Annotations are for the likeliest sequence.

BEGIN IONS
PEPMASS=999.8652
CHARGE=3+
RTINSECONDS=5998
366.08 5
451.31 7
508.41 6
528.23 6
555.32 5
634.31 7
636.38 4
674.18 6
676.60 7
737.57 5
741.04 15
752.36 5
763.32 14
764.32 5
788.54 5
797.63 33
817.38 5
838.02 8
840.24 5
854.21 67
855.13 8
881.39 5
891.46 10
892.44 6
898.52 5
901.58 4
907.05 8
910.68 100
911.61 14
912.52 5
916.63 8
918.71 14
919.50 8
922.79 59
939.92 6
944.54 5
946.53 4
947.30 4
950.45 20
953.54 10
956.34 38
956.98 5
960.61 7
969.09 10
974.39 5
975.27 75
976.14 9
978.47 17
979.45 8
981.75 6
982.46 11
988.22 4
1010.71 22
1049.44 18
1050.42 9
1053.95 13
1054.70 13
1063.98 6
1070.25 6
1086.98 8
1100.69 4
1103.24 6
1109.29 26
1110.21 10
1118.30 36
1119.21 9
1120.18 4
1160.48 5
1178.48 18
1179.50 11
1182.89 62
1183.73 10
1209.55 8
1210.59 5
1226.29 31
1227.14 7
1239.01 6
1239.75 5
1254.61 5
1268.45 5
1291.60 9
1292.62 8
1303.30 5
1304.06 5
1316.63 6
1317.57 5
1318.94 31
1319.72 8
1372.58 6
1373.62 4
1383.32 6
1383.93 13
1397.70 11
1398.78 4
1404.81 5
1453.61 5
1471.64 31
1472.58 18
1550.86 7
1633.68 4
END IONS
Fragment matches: y6 (634.31) | y7 (763.32) | y8 (891.46) | y9 (978.47) | y10 (1049.44) | y11 (1178.48) | y12 (1291.60) | y13 (1404.81) | b4++ (555.32) | b7++ (741.04) | b8++ (797.63) | b9++ (854.21) | b10++ (910.68) | b11++ (975.27) | b12++ (1010.71) | b13++ (1053.95) | b14++ (1118.30) | b15++ (1182.89) | b16++ (1226.29) | b17++ (1254.61) | b18++ (1318.94) | b19++ (1383.32) | y11-H2O (1160.48) | b14-H2O++ (1109.29) | y7 isotope (764.32) | y8 isotope (892.44) | y9 isotope (979.45) | y10 isotope (1050.42) | y11 isotope (1179.50) | y12 isotope (1292.62)
Leading candidate: [TMTpro]-NEK[TMTpro]ELEELLLEASQESGQETL 0.99
PTMs: a TMTpro tag on the N-terminus and a TMTpro tag on K3; Intensity explained: 53%; Bond coverage: 14 of 20; From protein: Protein phosphatase 1 regulatory subunit 37 (PPP1R37, O75864); Location: 671-691; Protein's organism: Homo sapiens

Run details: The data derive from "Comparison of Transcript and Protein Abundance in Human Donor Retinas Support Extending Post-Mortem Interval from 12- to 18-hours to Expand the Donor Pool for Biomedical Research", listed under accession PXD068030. Source organism: Homo sapiens. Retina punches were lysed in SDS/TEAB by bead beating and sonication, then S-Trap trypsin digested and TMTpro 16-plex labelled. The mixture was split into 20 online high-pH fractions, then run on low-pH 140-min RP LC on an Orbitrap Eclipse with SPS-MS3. Conditions of this sample: material: retina (macular punch inferior to fovea); mixed in multiplex: post-mortem interval 12 h and 18 h, 7 donors; fraction: high pH fraction 20% acetonitrile. Proteins were cut into peptides with trypsin. Spectra were acquired by CID fragmentation; the instrument was Orbitrap Eclipse. MS2 resolution: low (0.5 m/z tolerance).